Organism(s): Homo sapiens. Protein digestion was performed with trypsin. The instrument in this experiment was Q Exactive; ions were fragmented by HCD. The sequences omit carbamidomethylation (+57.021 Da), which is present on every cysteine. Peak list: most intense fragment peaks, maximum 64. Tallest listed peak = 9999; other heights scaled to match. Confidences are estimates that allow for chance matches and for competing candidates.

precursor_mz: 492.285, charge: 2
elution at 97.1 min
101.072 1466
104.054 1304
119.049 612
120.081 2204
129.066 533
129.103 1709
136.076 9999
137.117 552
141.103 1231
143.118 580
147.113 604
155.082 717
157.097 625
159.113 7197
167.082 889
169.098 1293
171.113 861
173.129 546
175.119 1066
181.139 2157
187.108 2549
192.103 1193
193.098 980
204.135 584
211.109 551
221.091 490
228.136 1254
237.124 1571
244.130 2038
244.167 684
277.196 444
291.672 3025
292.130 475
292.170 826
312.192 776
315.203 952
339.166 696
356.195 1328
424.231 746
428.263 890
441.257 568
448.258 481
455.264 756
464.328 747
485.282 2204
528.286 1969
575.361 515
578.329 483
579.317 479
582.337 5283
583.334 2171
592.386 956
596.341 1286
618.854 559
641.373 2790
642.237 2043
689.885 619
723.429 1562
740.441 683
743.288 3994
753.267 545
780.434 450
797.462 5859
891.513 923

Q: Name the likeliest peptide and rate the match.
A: SVGVISPYR(+6) (0.99)

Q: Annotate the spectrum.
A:
  181.139 y1
  441.257 y3
  528.286 y4
  641.373 y5
  740.441 y6
  797.462 y7
  187.108 b2
  244.130 b3
  424.231 y3-NH3
  780.434 y7-NH3
  169.098 b2-H2O
  159.113 a2
  136.076 imm(Y)

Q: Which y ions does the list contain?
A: y1, y3, y4, y5, y6 and y7.

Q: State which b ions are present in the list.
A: b2 and b3.

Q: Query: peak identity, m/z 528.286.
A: For m/z 528.286, the assignment is y4: the last 4 residues (SPYR), charge 1+.